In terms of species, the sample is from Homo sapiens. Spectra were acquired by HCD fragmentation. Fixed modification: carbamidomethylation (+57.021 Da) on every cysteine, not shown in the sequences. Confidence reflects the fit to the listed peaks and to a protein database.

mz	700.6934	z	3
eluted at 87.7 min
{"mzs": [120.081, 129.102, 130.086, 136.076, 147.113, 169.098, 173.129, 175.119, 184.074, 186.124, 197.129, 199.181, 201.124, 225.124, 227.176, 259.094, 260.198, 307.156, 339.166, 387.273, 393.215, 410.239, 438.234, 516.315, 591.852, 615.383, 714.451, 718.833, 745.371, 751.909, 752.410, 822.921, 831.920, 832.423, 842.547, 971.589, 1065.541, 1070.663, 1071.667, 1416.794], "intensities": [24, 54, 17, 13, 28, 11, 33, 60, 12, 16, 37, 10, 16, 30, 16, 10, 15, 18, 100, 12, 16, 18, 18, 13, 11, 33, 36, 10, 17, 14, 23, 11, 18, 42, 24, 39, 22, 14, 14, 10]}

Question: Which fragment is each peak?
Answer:
* 175.119 = y1
* 197.129 = a2
* 225.124 = b2
* 259.094 = int EE
* 339.166 = b3
* 387.273 = y3
* 410.239 = a4
* 438.234 = b4
* 516.315 = y4
* 615.383 = y5
* 714.451 = y6
* 751.909 = y13 2+
* 752.410 = y13 2+ isotope
* 822.921 = y14-H2O 2+
* 831.920 = y14 2+
* 842.547 = y7
* 971.589 = y8
* 1070.663 = y9
* 1071.667 = y9 isotope

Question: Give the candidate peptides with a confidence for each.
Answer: {"(-17.03)-QLNVCSSEEVEKVVEIVR": "99%"}

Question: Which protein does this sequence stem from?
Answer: D-beta-hydroxybutyrate dehydrogenase, mitochondrial (BDH1, Q02338), residues 111 to 128.

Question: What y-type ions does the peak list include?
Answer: y1, y3, y4, y5, y6, y7, y8, y9, y13 and y14.

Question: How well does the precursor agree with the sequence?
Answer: Using the theoretical m/z of 700.6929, one obtains an error of +0.7 ppm.

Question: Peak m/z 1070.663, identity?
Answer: That's y9 at m/z 1070.663, in other words the last 9 residues (VEKVVEIVR), charge 1+.